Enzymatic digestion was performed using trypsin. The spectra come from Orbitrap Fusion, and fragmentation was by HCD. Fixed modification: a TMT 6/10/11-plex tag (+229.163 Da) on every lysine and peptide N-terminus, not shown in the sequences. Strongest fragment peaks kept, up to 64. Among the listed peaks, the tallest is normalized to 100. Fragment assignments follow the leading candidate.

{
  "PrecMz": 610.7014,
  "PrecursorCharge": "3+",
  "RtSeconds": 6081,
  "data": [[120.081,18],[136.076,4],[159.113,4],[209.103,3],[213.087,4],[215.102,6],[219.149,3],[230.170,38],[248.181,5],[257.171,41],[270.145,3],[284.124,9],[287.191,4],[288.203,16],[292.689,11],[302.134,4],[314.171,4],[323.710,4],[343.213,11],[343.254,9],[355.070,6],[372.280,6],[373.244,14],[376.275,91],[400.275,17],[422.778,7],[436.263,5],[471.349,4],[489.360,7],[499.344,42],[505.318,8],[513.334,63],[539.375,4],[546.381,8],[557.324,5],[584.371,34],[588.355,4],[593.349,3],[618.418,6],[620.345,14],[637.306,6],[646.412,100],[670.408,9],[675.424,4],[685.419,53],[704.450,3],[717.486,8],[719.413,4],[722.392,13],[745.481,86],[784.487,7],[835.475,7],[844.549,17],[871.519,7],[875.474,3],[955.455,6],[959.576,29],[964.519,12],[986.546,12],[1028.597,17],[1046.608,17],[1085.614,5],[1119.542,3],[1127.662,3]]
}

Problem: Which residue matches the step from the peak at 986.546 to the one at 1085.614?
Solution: The spacing comes out at 99.068. That corresponds to valine (V), residue mass 99.068.

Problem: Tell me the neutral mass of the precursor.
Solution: That works out to 1829.082 Da: (m/z − 1.00728) × 3.

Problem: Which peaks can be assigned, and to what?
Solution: 376.275 y1 +K, 513.334 y2 +H, 257.171 y2(2+), 584.371 y3 +A, 292.689 y3(2+), 685.419 y4 +T, 343.213 y4(2+), 784.487 y5 +V, 871.519 y6 +S, 436.263 y6(2+), 986.546 y7 +D, 1085.614 y8 +V, 287.191 b1 +G, 400.275 b2 +I, 499.344 b3 +V, 646.412 b4 +F, 745.481 b5 +V, 844.549 b6 +V, 959.576 b7 +D, 1046.608 b8 +S, 1028.597 b8-H2O, 1127.662 b9-H2O, 372.280 a2, 471.349 a3, 618.418 a4, 717.486 a5, 209.103 AH internal, 215.102 VD internal, 284.124 VDS-H2O internal, 302.134 VDS internal, 314.171 VVD internal, 120.081 imm. F, 230.170 intact tag

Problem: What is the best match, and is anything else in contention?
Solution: GIVFVVDSVTAHK
Match confidence: secure, 99%
Alternatives: n/a

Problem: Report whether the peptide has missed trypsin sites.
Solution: None.

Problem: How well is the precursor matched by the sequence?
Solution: theoretical_mz=610.7012; error=+0.4 ppm.

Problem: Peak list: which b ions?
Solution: b1, b2, b3, b4, b5, b6, b7 and b8.

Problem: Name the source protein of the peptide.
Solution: Signal recognition particle receptor subunit beta (Q6IDG2), residues 143 to 155 (other genes whose proteins hold it: 1).